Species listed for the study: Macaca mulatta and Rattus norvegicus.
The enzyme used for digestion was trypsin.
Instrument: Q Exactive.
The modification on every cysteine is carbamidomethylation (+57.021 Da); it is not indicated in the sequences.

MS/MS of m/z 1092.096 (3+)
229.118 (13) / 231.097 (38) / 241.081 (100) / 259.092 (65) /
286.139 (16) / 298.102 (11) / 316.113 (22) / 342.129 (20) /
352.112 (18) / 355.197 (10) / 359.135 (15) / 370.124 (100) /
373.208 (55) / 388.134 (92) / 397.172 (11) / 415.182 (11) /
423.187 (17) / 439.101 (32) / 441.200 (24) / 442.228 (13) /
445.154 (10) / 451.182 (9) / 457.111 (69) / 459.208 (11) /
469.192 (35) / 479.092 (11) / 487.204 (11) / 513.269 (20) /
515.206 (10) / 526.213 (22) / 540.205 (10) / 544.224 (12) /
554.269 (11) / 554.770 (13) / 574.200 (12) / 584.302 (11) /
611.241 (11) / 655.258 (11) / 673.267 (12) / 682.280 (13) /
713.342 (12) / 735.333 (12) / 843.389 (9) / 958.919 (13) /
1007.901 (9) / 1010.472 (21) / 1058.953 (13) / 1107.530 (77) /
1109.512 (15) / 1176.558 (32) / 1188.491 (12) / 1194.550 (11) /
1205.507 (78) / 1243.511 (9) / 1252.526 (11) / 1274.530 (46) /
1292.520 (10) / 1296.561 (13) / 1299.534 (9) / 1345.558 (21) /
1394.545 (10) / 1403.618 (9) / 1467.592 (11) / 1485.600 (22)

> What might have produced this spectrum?
EEEVGEEEEAEGGEEAAKS[Phospho]PPAEEAAS[Phospho]PEK
Match confidence: 0.99

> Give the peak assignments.
229.118 → internal EV
231.097 → a2
241.081 → b2-H2O
259.092 → b2
286.139 → internal EVG
298.102 → internal GEE-H2O
316.113 → internal GEE
355.197 → y3-H2O
370.124 → b3-H2O
373.208 → y3
388.134 → b3
415.182 → internal EEVG
442.228 → y4-H3PO4
445.154 → internal GEEE
459.208 → a4
469.192 → b4-H2O
487.204 → b4
513.269 → y5-H3PO4
526.213 → b5-H2O
540.205 → y4
544.224 → b5
554.269 → y11-H3PO4^2
554.770 → y11-H3PO4^2 13C
584.302 → y6-H3PO4
611.241 → y5
655.258 → b6-H2O
673.267 → b6
682.280 → y6
713.342 → y7-H3PO4
958.919 → y19-H3PO4^2
1007.901 → y19^2
1010.472 → y10-H3PO4
1058.953 → y21-H3PO4^2
1107.530 → y11-H3PO4
1188.491 → y11-NH3
1205.507 → y11
1252.526 → y24-H3PO4^2
1274.530 → y12-H3PO4
1345.558 → y26-H3PO4^2
1394.545 → y26^2

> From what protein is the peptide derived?
IF rod domain-containing protein (EGK_02917, G7N3J3, Macaca mulatta), residues 331 to 360.

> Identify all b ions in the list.
b2, b3, b4, b5 and b6.

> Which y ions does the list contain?
y3, y4, y5, y6, y11, y19 and y26.

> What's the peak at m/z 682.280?
The peak at m/z 682.280 is the ion y6, which here means the last 6 residues (AASPEK), charge 1+.